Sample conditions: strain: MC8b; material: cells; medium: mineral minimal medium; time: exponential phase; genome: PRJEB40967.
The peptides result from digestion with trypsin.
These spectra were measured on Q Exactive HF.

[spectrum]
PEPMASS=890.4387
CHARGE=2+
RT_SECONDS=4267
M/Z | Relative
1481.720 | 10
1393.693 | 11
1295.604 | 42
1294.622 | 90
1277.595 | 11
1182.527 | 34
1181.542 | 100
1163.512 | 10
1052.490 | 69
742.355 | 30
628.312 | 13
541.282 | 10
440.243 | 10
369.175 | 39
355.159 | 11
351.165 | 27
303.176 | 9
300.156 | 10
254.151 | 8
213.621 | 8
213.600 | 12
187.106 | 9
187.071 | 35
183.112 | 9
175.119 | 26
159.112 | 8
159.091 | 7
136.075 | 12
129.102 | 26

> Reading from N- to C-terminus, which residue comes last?
Residue: arginine (R).

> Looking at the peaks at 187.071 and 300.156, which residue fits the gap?
Difference 113.085, in line with leucine or isoleucine (L/I) (residue mass 113.084).

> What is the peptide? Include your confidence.
EGLSVLEYFNSTHGAR, probability 0.99

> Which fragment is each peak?
136.075  immonium Y
159.112  internal SV-CO
175.119  y1
187.071  b2
187.106  internal SV
300.156  b3
303.176  y3
369.175  b4-H2O
440.243  y4
541.282  y5
628.312  y6
742.355  y7
1052.490  y9
1163.512  y10-H2O
1181.542  y10
1277.595  y11-NH3
1294.622  y11
1393.693  y12

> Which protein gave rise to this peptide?
DNA-directed RNA polymerase subunit beta' (rpoC, A0A1I7ND08, Hyphomicrobium facile), residues 761 to 776; number of other genes with the same peptide: 1.

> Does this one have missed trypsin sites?
No site was missed.